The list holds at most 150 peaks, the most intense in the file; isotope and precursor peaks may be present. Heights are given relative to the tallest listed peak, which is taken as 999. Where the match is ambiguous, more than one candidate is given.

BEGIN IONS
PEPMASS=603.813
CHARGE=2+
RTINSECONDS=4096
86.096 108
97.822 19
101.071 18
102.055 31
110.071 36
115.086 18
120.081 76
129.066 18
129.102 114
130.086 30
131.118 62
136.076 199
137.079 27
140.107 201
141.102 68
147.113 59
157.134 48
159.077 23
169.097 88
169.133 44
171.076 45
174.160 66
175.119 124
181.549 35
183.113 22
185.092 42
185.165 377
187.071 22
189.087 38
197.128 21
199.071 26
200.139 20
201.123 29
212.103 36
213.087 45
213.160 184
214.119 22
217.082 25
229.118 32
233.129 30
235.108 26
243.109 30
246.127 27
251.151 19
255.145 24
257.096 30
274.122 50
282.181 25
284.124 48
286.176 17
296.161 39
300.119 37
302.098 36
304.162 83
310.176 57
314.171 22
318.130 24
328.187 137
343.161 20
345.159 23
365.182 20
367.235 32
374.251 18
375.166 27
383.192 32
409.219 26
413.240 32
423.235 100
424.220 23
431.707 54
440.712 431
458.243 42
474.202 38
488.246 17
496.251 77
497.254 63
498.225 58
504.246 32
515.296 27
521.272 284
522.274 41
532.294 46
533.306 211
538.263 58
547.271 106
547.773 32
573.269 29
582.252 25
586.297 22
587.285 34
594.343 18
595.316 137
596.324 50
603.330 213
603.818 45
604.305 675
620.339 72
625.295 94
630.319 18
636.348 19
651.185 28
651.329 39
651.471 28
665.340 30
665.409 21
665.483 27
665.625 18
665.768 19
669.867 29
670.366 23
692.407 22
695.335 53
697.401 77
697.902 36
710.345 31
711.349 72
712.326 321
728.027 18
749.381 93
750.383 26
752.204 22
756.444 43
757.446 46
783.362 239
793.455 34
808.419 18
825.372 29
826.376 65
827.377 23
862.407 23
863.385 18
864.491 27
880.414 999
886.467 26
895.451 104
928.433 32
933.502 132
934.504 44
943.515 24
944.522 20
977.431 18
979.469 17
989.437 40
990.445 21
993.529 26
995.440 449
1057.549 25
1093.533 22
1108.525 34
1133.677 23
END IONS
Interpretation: LC[Carbamidomethyl]K[Propionyl]EVPNYK, probability 90%
Modified residues: carbamidomethylation on C2 and propionylation on K3
Formula: C54H87N13O16S
Share of listed intensity explained: 32%
Bonds covered: 8 of 8
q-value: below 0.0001
Species: Homo sapiens
Labelled peaks: 147.113 (y1) | 310.176 (y2) | 424.220 (y3) | 521.272 (y4) | 620.339 (y5) | 749.381 (y6) | 933.502 (y7) | 1093.533 (y8) | 547.271 (y8++) | 274.122 (b2) | 458.243 (b3) | 587.285 (b4) | 129.102 (y1-H2O) | 130.086 (y1-NH3) | 504.246 (y4-NH3) | 538.263 (y8-H2O++) | 880.414 (b7-NH3) | 440.712 (b7-NH3++) | 246.127 (a2) | 375.166 (internal PNY) | 413.240 (internal K[Propionyl]EV) | 474.202 (internal C[Carbamidomethyl]K[Propionyl]E) | 573.269 (internal C[Carbamidomethyl]K[Propionyl]EV) | 86.096 (imm. L/I) | 102.055 (imm. E) | 136.076 (imm. Y) | 137.079 (imm. Y M+1) | 522.274 (y4 M+1) | 547.773 (y8++ M+1) | 750.383 (y6 M+1) | 934.504 (y7 M+1)

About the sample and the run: The study covers Escherichia coli and Homo sapiens. Experimental condition: strain: A549; material: cells; treatment: 4% formaldehyde fixation; dose: 1 mM labeling reagent; time: 30 min labeling; medium: Ham's F-12K with 10% FBS. Peptides were generated by digestion with trypsin. Spectra were recorded on Orbitrap Eclipse using HCD fragmentation.